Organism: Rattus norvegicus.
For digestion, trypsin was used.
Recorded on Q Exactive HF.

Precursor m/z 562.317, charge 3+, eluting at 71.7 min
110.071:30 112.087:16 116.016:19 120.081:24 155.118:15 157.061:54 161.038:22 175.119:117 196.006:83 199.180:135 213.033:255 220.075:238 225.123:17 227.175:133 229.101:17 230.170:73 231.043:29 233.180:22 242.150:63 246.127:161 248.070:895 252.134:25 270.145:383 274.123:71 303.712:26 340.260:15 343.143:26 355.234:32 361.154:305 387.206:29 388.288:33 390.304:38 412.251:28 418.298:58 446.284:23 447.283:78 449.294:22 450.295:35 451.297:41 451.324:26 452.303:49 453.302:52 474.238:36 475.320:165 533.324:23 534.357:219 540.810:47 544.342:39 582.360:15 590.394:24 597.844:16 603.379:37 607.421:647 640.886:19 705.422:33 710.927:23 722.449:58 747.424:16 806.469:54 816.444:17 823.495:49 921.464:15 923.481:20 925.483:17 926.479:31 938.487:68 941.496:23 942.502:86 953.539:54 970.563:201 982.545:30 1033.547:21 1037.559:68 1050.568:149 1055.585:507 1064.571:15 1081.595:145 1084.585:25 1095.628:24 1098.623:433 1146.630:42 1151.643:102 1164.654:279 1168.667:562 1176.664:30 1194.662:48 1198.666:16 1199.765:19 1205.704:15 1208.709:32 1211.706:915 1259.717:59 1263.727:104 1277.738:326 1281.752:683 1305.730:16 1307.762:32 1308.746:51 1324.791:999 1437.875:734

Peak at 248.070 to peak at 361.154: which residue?
Gap 113.084: leucine or isoleucine (L/I), residue mass 113.084.

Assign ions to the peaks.
112.087	imm R-NH3
120.081	imm F
175.119	y1
199.180	int. LL-CO
220.075	a2
227.175	int. LL
242.150	int. LQ
246.127	int. C(cam)L-CO
248.070	b2
274.123	int. C(cam)L
340.260	int. LLL
343.143	b3-H2O
355.234	int. LLQ
361.154	b3
387.206	int. C(cam)LL
412.251	y4²⁺
474.238	b4
540.810	y6-H2O²⁺
590.394	y2-NH3
597.844	y7-NH3²⁺
607.421	y2
705.422	y3-NH3
710.927	y9-NH3²⁺
722.449	y3
806.469	y4-NH3
823.495	y4
953.539	y5-NH3
970.563	y5
1081.595	y6-NH3
1098.623	y6
1211.706	y7
1307.762	y8-NH3
1324.791	y8
1437.875	y9

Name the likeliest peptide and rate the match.
SC(cam)LLLQFTDK(tmtpro)R (99%)